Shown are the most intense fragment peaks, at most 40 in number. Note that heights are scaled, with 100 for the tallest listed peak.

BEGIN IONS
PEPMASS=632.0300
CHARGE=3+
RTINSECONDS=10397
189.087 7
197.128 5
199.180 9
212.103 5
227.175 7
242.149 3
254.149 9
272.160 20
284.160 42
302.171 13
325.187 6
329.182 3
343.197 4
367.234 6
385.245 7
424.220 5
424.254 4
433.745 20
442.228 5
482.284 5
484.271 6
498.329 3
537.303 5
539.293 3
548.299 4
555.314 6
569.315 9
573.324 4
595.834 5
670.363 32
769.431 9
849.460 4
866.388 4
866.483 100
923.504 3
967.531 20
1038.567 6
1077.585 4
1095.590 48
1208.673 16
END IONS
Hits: {"STLLSAILGATPVTSGHIR": 0.99}
Precursor mass error: -0.1 ppm; Species: Chlorobaculum tepidum; Order not shown by the fragments: S1-T2, L4-A6, G16-R19
Peak identities: y4 at 482.28, y5 at 569.32, y6 at 670.36, y7 at 769.43, y8 at 866.48, y8^2+ at 433.75, y9 at 967.53, y9^2+ at 484.27, y10 at 1038.57, y11 at 1095.59, y11^2+ at 548.30, y12 at 1208.67, b2 at 189.09, b3 at 302.17, b6 at 573.32, y8-17 at 849.46, y11-18 at 1077.59, y11-18^2+ at 539.29, y12-18^2+ at 595.83, b3-18 at 284.16, b6-18 at 555.31, PV internal at 197.13, LL-28 internal at 199.18, LL internal at 227.18, LGA internal at 242.15, LSA-18 internal at 254.15, LSA internal at 272.16, LGAT internal at 343.20, LLSA internal at 385.25, PVTSG internal at 442.23

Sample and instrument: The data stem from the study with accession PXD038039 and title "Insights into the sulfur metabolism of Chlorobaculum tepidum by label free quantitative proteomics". Organism of origin: Chlorobaculum tepidum TLS. The sample: material: whole cell lysate; time: 40 hours post incubation. The sample was digested using trypsin. Precursor fragmentation: HCD.